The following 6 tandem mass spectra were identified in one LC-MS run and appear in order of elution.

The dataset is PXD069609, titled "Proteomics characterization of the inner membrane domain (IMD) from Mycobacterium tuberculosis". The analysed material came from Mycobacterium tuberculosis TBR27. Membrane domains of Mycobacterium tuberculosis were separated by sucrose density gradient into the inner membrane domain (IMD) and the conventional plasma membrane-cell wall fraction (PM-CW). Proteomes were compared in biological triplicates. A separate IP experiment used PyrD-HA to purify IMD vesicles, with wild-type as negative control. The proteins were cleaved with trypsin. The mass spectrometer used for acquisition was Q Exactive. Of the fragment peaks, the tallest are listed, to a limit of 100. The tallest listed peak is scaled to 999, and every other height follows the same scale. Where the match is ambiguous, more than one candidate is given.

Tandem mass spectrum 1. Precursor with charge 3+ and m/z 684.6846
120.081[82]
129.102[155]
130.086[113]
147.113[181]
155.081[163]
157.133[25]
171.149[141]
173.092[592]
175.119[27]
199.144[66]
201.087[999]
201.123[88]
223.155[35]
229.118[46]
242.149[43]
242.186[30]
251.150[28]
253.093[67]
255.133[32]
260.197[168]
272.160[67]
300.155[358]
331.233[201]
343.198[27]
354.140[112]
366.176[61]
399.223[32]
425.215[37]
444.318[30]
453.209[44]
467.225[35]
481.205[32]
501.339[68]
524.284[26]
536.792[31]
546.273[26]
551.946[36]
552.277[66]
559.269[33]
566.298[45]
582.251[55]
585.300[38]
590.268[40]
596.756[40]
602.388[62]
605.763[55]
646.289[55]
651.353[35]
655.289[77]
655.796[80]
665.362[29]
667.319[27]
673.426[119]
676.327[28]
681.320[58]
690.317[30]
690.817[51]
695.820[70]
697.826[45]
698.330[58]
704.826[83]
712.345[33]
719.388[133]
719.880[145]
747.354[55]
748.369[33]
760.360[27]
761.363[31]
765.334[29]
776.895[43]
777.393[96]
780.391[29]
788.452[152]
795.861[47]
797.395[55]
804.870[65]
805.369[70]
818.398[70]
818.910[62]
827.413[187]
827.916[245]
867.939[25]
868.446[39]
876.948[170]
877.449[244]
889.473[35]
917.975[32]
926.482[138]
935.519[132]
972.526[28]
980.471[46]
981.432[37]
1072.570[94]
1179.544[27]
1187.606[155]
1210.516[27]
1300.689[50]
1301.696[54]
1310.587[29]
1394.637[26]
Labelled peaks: 147.113 (y1 +K), 260.197 (y2 +L), 331.233 (y3 +A), 444.318 (y4 +I), 501.339 (y5 +G), 602.388 (y6 +T), 673.426 (y7 +A), 788.452 (y8 +D), 935.519 (y9 +F), 1072.570 (y10 +H), 536.792 (y10^2), 1187.606 (y11 +D), 1300.689 (y12 +I), 776.895 (y14^2 +DH), 827.413 (y15^2 +T), 876.948 (y16^2 +V), 926.482 (y17^2 +V), 201.087 (b2 +AE), 300.155 (b3 +V), 399.223 (b4 +V), 980.471 (b9), 559.269 (b10^2 +H), 690.317 (b12^2 +FD), 804.870 (b15^2 +ATG), 129.102 (y1-H2O), 130.086 (y1-NH3), 242.186 (y2-H2O), 585.300 (y11-H2O^2), 818.910 (y15-NH3^2), 867.939 (y16-H2O^2), 917.975 (y17-NH3^2), 795.861 (b15-H2O^2), 173.092 (a2), 272.160 (a3), 171.149 (internal VV-CO), 199.144 (internal VV), 201.123 (internal VT), 223.155 (internal HI-CO), 229.118 (internal EV), 242.149 (internal GIA), 251.150 (internal HI), 253.093 (internal DH), 343.198 (internal ATGI), 354.140 (internal TDH), 366.176 (internal DHI), 453.209 (internal VTDH), 467.225 (internal TDHI), 481.205 (internal DHID), 120.081 (F immonium), 805.369 (b15^2 13C), 827.916 (y15^2 13C), 868.446 (y16-H2O^2 13C), 877.449 (y16^2 13C), 1301.696 (y12 13C)
Likeliest peptide: AEVVTDHIDHFDATGIALK
Probability correct: 99%
PTMs: none | Precursor mass error: -0.2 ppm

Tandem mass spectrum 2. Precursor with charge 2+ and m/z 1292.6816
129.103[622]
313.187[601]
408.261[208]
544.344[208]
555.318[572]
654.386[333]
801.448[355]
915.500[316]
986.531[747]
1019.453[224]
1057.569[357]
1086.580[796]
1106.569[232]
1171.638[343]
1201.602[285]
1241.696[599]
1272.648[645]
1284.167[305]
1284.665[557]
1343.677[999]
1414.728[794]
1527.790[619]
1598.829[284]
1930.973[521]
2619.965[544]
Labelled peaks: 544.344 (y5), 1086.580 (y11), 1201.602 (y12 +D), 1272.648 (y13 +A), 1343.677 (y14 +A), 1414.728 (y15 +A), 1527.790 (y16 +L), 1598.829 (y17 +A), 1930.973 (y20 +FNA), 313.187 (b3 +PSK), 555.318 (b5 +LE), 654.386 (b6 +V), 801.448 (b7 +F), 915.500 (b8 +N), 986.531 (b9 +A), 1057.569 (b10 +A), 1241.696 (b12 +LA), 129.103 (y1-H2O), 408.261 (b4-H2O), 1284.167 (precursor-NH3^2), 1284.665 (precursor-NH3^2 13C)
Likeliest peptide: PSKLEVFNAALAAADGGPTTEATKPK
Probability correct: 90%
PTMs: none | Precursor mass error: -2.2 ppm

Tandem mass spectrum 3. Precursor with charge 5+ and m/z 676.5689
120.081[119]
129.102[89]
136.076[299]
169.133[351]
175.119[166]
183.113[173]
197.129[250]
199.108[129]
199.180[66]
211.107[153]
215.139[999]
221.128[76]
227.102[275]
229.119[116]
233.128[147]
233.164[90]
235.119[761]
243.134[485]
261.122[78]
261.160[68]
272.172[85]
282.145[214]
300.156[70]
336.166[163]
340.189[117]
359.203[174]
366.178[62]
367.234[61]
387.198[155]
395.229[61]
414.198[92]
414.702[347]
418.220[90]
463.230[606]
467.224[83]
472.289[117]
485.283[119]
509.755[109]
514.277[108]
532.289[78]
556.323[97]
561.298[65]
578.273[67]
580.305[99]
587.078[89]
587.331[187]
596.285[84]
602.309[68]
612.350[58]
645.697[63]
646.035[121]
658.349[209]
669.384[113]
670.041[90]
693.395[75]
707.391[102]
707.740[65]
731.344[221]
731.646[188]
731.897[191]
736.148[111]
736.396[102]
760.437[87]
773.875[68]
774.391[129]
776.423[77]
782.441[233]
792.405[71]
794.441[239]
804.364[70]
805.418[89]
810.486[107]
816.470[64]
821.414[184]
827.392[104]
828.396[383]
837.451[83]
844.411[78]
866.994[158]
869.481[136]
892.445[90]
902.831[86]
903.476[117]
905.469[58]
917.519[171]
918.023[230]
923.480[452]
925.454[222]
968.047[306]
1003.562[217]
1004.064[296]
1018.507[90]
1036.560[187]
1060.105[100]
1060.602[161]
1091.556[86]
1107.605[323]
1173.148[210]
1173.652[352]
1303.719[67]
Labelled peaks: 175.119 (y1 +R), 418.220 (y3 +GW), 731.344 (y6 +PSE), 366.178 (y6^2), 828.396 (y7 +P), 414.702 (y7^2), 925.454 (y8 +P), 463.230 (y8^2), 816.470 (y14^2), 866.994 (y15^2 +T), 917.519 (y16^2 +T), 968.047 (y17^2 +T), 645.697 (y17^3), 1003.562 (y18^2 +A), 669.384 (y18^3), 1060.105 (y19^2 +L), 1173.148 (y21^2 +PE), 782.441 (y21^3), 902.831 (y24^3 +TPY), 243.134 (b2 +LE), 340.189 (b3 +P), 215.139 (a2), 282.145 (internal PPS), 336.166 (internal PHT), 532.289 (internal PVPHT), 596.285 (internal PHTPY), 136.076 (Y immonium), 646.035 (y17^3 13C), 918.023 (y16^2 13C), 1004.064 (y18^2 13C), 1060.602 (y19^2 13C), 1173.652 (y21^2 13C)
Likeliest peptide: LEPVPHTPYPELATTTLLRPVKPPPSEGWR
Probability correct: 99%
PTMs: none | Precursor mass error: -1.6 ppm

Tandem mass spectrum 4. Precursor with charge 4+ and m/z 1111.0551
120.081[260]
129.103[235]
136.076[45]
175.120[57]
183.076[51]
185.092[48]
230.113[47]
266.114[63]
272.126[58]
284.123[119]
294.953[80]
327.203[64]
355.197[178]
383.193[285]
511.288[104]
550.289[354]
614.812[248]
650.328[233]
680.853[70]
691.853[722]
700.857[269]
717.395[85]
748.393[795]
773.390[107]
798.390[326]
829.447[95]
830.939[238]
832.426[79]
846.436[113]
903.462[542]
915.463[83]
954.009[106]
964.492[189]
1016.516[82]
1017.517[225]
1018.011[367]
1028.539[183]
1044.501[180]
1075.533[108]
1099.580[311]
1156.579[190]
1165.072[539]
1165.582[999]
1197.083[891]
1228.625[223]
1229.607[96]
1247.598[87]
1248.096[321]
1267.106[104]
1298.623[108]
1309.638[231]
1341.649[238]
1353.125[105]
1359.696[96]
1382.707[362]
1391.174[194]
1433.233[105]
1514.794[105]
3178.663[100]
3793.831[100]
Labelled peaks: 175.120 (y1 +R), 773.390 (y6), 1044.501 (y8 +RD), 903.462 (y15^2), 1017.517 (y17^2 +EV), 1197.083 (y20^2 +PM(ox)D), 798.390 (y20^3), 1247.598 (y21^2 +T), 1341.649 (y23^2 +ST), 1391.174 (y24^2 +V), 284.123 (b3 +(pyro)-QTA), 383.193 (b4 +V), 511.288 (b5 +K), 915.463 (b9), 1028.539 (b10 +L), 1099.580 (b11 +A), 550.289 (b11^2), 1228.625 (b12 +E), 614.812 (b12^2), 650.328 (b13^2 +A), 700.857 (b14^2 +T), 830.939 (b16^2 +LF), 846.436 (y14-NH3^2), 1165.072 (y20-CH4SO^2), 266.114 (b3-H2O), 1382.707 (b14-H2O), 691.853 (b14-H2O^2), 748.393 (b15-H2O^2), 1016.516 (b20-NH3^2), 1309.638 (b25-H2O^2), 1514.794 (b29-H2O^2), 185.092 (a2), 355.197 (a4), 272.126 (internal AEA), 120.081 (F immonium), 136.076 (Y immonium), 1018.011 (y17^2 13C), 1165.582 (y20-CH4SO^2 13C)
Likeliest peptide: (pyro)-QTAVKPSYGLAEATLFVSTTPM(ox)DEVPTVIHVDRDELNNQR
Probability correct: 90%
PTMs: cyclisation to pyroglutamate on the N-terminus and oxidation on M22 | Precursor mass error: +0.1 ppm | From protein: Long-chain-fatty-acid--AMP ligase FadD32 (fadD32, O53580) | Location: 343-382

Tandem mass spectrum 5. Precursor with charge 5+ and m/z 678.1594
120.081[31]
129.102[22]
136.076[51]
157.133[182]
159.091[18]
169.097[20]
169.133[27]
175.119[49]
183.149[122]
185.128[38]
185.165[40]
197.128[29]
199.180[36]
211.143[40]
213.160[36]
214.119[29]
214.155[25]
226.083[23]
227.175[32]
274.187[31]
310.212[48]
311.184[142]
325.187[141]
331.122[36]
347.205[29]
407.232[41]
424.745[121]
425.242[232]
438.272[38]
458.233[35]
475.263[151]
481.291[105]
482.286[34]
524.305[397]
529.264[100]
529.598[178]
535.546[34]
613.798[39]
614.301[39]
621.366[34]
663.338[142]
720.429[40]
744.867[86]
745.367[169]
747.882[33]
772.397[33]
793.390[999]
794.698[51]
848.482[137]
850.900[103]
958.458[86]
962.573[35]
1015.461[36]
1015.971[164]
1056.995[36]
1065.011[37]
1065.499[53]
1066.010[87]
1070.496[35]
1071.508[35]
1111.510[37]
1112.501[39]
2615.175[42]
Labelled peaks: 175.119 (y1 +R), 347.205 (y3 +TA), 475.263 (y4 +Q), 1070.496 (y9), 613.798 (y10^2 +R), 663.338 (y11^2 +V), 744.867 (y12^2 +Y), 793.390 (y13^2 +P), 529.264 (y13^3), 850.900 (y14^2 +D), 958.458 (y16^2 +SQ), 1015.461 (y17^2 +N), 1065.011 (y18^2 +V), 185.128 (b2 +AI), 458.233 (y4-NH3), 157.133 (a2), 169.133 (internal VP-CO), 183.149 (internal IP-CO), 185.165 (internal IV-CO), 197.128 (internal VP), 199.180 (internal LI-CO), 211.143 (internal IP), 213.160 (internal IV), 214.119 (internal VN), 227.175 (internal LI), 310.212 (internal PIV), 325.187 (internal PVQ), 331.122 (internal SQD), 425.242 (internal PIVD), 438.272 (internal PVQL), 524.305 (internal PIVDV), 621.366 (internal PIVDVP), 136.076 (Y immonium), 529.598 (y13^3 13C), 614.301 (y10^2 13C), 1065.499 (y18^2 13C), 1066.010 (y18^2 13C2), 1071.508 (y9 13C)
Likeliest peptide: AIPIVDVPVQLIVNSQDPYVRPYGYDQTAR
Probability correct: 90%
PTMs: none | Precursor mass error: -1.9 ppm | From protein: Probable oxidoreductase EphD (ephD, P9WGS3) | Location: 237-266

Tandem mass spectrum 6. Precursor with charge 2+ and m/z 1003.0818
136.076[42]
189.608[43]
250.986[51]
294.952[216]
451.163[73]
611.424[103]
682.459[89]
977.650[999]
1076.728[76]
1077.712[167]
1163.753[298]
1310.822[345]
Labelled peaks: 611.424 (y5), 682.459 (y6 +A), 977.650 (y9 +PVV), 1076.728 (y10 +V), 1163.753 (y11 +S), 1310.822 (y12 +F), 136.076 (Y immonium)
Likeliest peptide: LSYM(ox)ALFSVPVVAPLLLR
Probability correct: 90%
PTMs: oxidation on M4 | Precursor mass error: +0.4 ppm | From protein: Probable oxidoreductase EphD (ephD, P9WGS3) | Location: 166-183